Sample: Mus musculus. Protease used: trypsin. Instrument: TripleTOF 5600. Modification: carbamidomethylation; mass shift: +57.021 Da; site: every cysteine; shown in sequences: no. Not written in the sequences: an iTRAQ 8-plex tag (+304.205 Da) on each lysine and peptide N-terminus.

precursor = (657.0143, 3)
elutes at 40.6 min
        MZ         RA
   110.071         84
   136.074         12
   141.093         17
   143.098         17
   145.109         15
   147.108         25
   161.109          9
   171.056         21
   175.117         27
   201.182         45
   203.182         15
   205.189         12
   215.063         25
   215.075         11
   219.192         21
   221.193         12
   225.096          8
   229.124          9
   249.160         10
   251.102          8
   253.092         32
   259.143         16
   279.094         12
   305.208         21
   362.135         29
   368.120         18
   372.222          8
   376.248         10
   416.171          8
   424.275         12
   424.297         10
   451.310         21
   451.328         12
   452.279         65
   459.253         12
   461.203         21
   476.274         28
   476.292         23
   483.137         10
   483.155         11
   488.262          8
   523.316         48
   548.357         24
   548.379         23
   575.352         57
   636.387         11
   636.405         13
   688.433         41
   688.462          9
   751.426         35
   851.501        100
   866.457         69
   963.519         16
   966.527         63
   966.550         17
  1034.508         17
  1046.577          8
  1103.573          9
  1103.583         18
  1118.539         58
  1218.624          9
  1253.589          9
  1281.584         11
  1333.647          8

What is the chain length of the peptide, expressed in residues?
It contains 14 residues.

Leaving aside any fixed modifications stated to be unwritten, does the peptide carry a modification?
No modification to report.

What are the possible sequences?
FAIDDHDYLVSLTR
Confidence: 99%

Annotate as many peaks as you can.
110.071 immonium H
136.074 immonium Y
175.117 y1
225.096 int. DH-CO
253.092 int. DH
259.143 y2-NH3
368.120 int. DDH
372.222 y3-NH3
452.279 b1
459.253 y4-NH3
476.274 y4
523.316 b2
575.352 y5
636.405 b3
688.433 y6
751.426 b4
851.501 y7
866.457 b5
966.527 y8
1103.583 y9
1118.539 b7
1218.624 y10
1281.584 b8
1333.647 y11

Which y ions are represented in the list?
y1, y4, y5, y6, y7, y8, y9, y10 and y11.

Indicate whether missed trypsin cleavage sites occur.
No, none.

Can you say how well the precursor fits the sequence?
That is an error of -2.5 ppm, since the calculated m/z is 657.0159.

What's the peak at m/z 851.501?
Peak at m/z 851.501, assigned y7: the last 7 residues (YLVSLTR), charge 1+.